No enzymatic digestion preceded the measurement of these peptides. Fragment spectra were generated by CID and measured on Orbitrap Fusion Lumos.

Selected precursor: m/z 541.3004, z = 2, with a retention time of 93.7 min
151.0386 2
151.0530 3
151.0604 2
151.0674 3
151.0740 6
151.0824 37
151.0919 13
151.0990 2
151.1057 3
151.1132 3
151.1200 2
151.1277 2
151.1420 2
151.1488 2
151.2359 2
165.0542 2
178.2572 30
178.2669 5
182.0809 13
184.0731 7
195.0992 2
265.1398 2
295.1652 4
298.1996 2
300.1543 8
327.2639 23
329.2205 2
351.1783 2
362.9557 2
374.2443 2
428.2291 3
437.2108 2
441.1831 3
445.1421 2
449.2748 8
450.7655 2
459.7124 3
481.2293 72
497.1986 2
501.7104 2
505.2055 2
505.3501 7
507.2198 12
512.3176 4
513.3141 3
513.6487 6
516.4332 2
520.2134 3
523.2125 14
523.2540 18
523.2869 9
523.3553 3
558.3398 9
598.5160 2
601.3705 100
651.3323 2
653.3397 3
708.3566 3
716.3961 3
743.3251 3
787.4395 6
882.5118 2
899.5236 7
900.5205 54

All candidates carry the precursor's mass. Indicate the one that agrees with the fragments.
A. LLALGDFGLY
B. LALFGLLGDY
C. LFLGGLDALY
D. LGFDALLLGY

Candidate C. Tally of matched b and y ions: 4 for A, 2 for B, 10 for C and 2 for D.

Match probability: 0.99
Interpreted peaks:
601.3705 b6
481.2293 y4
900.5205 b9
182.0809 y1
300.1543 LDA internal
787.4395 b8
295.1652 y2
708.3566 y7
716.3961 b7
882.5118 b9-H2O
651.3323 y6
374.2443 b3